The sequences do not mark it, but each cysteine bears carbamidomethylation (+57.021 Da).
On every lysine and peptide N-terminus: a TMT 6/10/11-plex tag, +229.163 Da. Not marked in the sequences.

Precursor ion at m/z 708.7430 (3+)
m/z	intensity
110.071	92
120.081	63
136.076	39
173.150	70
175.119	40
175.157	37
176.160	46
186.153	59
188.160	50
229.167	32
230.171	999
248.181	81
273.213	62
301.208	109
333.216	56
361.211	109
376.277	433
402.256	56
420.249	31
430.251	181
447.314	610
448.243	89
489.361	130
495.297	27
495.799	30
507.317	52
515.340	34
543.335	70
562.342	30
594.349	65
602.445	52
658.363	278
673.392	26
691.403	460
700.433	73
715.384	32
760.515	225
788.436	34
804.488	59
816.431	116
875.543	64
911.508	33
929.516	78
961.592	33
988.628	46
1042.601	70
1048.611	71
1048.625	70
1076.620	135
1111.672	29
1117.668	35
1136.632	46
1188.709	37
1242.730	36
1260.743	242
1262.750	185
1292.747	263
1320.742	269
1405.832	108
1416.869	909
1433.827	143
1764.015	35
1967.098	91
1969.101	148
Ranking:
#1 MSPSKSPFLPSMK	99%
Calculated mass: 2123.2091 Da
Explained intensity: 43%
From protein: AT-rich interactive domain-containing protein 1B (ARID1B, Q8NFD5)
Location: 1637-1649
Precursor neutral mass: 2123.207 Da
Residues the ladder does not order: P3-K5, P7-F8
Interpreted peaks:
m/z 230.171: whole tag
m/z 691.403: y(4)
m/z 376.277: y(1)
m/z 1320.742: b(8)
m/z 1292.747: a(8)
m/z 1433.827: b(9)
m/z 1076.620: b(6)
m/z 361.211: b(1)
m/z 1405.832: a(9)
m/z 448.243: b(2)
m/z 1048.611: y(7)
m/z 1048.625: a(6)
m/z 594.349: y(3)
m/z 120.081: F immonium
m/z 804.488: y(5)
m/z 333.216: a(1)
m/z 507.317: y(2)
m/z 1764.015: y(12)
m/z 420.249: a(2)
m/z 495.799: b(5)(2+) iso1
m/z 495.297: b(5)(2+)
m/z 673.392: y(4)-H2O

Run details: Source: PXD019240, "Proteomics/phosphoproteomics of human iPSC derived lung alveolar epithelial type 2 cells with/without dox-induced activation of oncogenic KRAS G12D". The biological material was derived from Homo sapiens. Recorded for this sample: strain: iPSC line with NKX2-1 GFP and SFTPC tdTomato reporters; material: iPSC-derived alveolar epithelial type 2 cells; genotype: doxycycline-inducible KRAS G12D in AAVS1; extract: whole proteome; tmt mix: doxycycline vs vehicle. The peptides come from proteins digested with trypsin. Run on Q Exactive HF-X. The peak lists were processed by MaxQuant, which moves fragments of known charge to their 1+ m/z.